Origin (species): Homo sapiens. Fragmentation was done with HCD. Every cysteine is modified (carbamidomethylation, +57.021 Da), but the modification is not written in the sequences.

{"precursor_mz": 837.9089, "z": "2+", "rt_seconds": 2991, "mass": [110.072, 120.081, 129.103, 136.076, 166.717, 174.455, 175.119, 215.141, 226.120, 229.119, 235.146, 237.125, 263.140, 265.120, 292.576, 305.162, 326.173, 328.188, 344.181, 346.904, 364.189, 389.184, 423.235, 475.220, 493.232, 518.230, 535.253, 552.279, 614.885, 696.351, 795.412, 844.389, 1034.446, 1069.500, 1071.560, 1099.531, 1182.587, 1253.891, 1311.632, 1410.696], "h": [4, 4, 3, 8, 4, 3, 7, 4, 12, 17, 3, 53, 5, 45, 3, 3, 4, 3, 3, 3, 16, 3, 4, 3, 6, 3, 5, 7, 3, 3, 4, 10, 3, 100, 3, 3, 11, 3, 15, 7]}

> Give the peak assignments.
* 175.119 = y1 +R
* 423.235 = y3 +TF
* 552.279 = y4 +E
* 844.389 = y6 +YE
* 1069.500 = y8 +PQ
* 535.253 = y8²⁺
* 1182.587 = y9 +L
* 1311.632 = y10 +E
* 1410.696 = y11 +V
* 265.120 = b2 +TY
* 364.189 = b3 +V
* 493.232 = b4 +E
* 305.162 = y2-NH3
* 475.220 = b4-H2O
* 237.125 = a2
* 226.120 = internal-PQ
* 229.119 = internal-VE
* 235.146 = internal-YV-CO
* 263.140 = internal-YV
* 389.184 = internal-PQY
* 518.230 = internal-PQYE
* 120.081 = imm F
* 136.076 = imm Y

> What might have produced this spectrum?
TYVELPQYEETFR - confident, 99%

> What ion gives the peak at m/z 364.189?
m/z 364.189 is labelled b3, which refers to the first 3 residues (TYV), charge 1+.

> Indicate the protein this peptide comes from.
Stromal interaction molecule 1 (STIM1, Q13586), residues 143 to 155.

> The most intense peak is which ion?
It is y8 at m/z 1069.500: the last 8 residues (PQYEETFR), charge 1+.